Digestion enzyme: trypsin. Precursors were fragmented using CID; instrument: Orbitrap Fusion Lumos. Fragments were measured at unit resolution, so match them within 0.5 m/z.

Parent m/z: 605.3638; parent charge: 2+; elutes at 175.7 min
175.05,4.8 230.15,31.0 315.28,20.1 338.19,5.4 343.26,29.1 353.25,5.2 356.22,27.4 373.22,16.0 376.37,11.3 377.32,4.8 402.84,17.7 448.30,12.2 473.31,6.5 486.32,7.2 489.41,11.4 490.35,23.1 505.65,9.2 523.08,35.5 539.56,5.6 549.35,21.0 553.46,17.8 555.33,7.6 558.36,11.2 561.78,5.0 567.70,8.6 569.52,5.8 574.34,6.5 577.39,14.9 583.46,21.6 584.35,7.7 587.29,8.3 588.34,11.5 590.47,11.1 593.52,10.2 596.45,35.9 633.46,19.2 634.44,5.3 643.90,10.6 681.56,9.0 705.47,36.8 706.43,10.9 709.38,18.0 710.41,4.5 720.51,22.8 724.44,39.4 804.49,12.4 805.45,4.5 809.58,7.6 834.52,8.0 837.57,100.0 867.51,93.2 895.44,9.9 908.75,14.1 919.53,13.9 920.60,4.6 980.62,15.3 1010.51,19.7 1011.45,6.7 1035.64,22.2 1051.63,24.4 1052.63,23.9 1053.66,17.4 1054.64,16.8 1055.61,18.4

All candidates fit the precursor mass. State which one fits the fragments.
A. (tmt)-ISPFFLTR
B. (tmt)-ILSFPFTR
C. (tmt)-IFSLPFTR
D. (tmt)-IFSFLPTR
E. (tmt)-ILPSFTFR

Option D. The matched b and y ions number 4 for A, 5 for B, 8 for C, 12 for D and 6 for E.

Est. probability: 0.99
Peak identities:
175.05	y1
315.28	a1
343.26	b1
356.22	y3-NH3
373.22	y3
473.31	b2-NH3
486.32	y4
490.35	b2
549.35	a3
577.39	b3
596.45	parent-H2O^2
633.46	y5
634.44	y5+i
720.51	y6
724.44	b4
809.58	a5
837.57	b5
867.51	y7
1035.64	b7